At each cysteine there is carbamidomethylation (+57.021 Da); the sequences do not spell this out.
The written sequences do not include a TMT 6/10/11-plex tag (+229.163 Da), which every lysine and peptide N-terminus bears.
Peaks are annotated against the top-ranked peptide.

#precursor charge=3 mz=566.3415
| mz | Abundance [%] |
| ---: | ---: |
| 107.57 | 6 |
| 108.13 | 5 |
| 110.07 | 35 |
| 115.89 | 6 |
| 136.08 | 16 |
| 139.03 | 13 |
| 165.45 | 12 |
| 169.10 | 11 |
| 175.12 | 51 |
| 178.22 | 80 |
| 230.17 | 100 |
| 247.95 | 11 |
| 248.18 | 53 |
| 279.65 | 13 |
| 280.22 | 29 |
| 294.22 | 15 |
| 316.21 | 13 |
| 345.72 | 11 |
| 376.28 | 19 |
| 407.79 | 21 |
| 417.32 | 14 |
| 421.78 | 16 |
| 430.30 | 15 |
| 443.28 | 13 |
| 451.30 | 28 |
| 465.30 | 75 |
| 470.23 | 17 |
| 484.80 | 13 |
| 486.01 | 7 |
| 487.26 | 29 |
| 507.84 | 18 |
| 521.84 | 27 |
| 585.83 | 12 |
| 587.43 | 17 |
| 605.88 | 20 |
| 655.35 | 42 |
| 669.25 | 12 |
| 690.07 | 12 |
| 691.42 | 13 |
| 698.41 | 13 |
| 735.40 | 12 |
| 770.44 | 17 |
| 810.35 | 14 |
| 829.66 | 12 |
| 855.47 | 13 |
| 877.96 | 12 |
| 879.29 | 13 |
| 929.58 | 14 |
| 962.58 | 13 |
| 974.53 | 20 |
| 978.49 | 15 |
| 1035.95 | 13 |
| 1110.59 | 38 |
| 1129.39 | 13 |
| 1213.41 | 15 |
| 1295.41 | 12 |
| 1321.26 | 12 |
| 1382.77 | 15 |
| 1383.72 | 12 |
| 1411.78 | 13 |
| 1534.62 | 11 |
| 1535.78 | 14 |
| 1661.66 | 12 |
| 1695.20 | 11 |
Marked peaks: 175.12 = y1, 230.17 = intact tag, 279.65 = y6++, 294.22 = b1++, 421.78 = b4++, 465.30 = b5++, 470.23 = y5-NH3, 487.26 = y5, 521.84 = b6++, 587.43 = b1, 605.88 = b8++, 655.35 = y7, 855.47 = y9, 929.58 = b5, 1110.59 = y12
Candidate peptides: {"KPSASLPAPSGAR": 0.99}
Mods: only the fixed ones
Monoisotopic mass: 1696.0037 Da
Source protein: Echinoderm microtubule-associated protein-like 1 (Eml1, Q05BC3)
Taxon: Mus musculus
Observed mass: 1696.003 Da

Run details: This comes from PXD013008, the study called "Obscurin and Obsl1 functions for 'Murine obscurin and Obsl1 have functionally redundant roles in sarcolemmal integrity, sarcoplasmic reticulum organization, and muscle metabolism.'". The sample is from Mus musculus. Sample details: run type: fraction series; material: soleus muscle. Digestion enzyme: trypsin. Instrument: LTQ Orbitrap Elite, HCD.